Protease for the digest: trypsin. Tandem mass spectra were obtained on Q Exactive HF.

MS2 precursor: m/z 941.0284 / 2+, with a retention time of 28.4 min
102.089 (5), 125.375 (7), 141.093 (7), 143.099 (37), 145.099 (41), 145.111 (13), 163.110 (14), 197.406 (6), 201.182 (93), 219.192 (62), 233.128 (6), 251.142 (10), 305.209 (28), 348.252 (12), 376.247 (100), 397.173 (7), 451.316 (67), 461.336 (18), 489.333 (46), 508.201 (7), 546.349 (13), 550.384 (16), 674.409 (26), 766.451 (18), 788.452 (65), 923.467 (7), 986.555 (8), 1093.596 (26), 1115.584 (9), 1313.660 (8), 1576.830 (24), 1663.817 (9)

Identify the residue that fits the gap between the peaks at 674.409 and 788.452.
Peak-to-peak difference 114.043; matches asparagine (N), residue mass 114.043.

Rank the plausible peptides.
(+304.21)-ALGQNPTESEVK(+304.21)
Est. probability: 99%

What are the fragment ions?
b_1+ (376.247), y_1+ (451.316), b_5+ (788.452), b_2+ (489.333), cleaved tag (305.209), y_7+ (1093.596), b_4+ (674.409), a_2+ (461.336), y_4+ (766.451), y_2+ (550.384), b_3+ (546.349), a_1+ (348.252), b_8+ (1115.584), b_7+ (986.555), b_10-H2O+ (1313.660)

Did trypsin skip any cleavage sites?
There are none.

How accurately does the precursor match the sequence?
theoretical_mz=941.0305; error=-2.2 ppm.